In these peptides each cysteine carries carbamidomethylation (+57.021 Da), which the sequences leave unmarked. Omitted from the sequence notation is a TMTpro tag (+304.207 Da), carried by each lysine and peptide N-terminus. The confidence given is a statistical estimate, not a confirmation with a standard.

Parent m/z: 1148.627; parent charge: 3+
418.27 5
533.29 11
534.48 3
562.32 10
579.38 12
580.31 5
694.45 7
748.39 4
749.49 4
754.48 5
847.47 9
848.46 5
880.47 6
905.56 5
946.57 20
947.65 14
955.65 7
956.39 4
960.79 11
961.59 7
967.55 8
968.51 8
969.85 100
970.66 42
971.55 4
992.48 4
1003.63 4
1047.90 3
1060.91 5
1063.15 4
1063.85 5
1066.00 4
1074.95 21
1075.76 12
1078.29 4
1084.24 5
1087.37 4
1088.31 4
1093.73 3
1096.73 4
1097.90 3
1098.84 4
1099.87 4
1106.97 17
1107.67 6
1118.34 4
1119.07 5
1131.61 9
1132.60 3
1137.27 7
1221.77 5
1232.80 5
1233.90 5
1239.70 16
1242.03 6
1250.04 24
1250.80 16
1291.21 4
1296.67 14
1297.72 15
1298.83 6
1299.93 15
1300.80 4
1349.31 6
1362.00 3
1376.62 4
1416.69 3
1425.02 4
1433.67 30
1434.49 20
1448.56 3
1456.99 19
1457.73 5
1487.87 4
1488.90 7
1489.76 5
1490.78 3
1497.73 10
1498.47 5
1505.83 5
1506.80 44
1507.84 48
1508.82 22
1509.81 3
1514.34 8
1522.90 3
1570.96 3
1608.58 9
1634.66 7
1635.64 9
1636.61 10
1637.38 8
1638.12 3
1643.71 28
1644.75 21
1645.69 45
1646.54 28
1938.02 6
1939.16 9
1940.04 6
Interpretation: LDNTVVGQTSWKPISNQSWDQK (99%)
Theoretical neutral mass: 3442.8667 Da
Backbone bonds with an ion: 18 of 21
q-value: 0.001
Protein match: Serine/threonine-protein kinase N2 (PKN2, Q16513)
Position in protein: 399-420
Organism: Homo sapiens
Neutral mass: 3442.859 Da
Assignments:
  418.27 b1
  533.29 b2
  534.48 b2 M+1
  562.32 y2-NH3
  579.38 y2
  580.31 y2 M+1
  694.45 y3
  748.39 b4
  847.47 b5
  848.46 b5 M+1
  880.47 y4
  946.57 b6
  947.65 b6 M+1
  960.79 b12-H2O++
  967.55 y5
  969.85 b12++
  1003.63 b7
  1063.15 y12++
  1074.95 b14++
  1106.97 y13++
  1118.34 b15++
  1131.61 b8
  1132.60 b8 M+1
  1232.80 b9
  1233.90 b9 M+1
  1250.04 y16++
  1296.67 y8
  1433.67 b20++
  1497.73 b21++
  1505.83 b11
  1506.80 y10
  1507.84 y10 M+1
  1938.02 b12
  1939.16 y11
  1940.04 y11 M+1

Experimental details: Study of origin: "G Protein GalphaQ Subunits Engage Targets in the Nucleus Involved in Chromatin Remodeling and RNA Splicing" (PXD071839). Sample: Homo sapiens. Recorded for this sample: strain: HEK293A; material: cells; extract: streptavidin pulldown of biotinylated proteins; multiplexed conditions: Galphaq(Q209L)-TurboID, Galphaq(wild type)-TurboID, TurboID-CaaX control. Cleavage enzyme: trypsin. These are CID spectra acquired on Orbitrap Fusion. Low-resolution MS/MS; allow 0.5 m/z on fragment masses.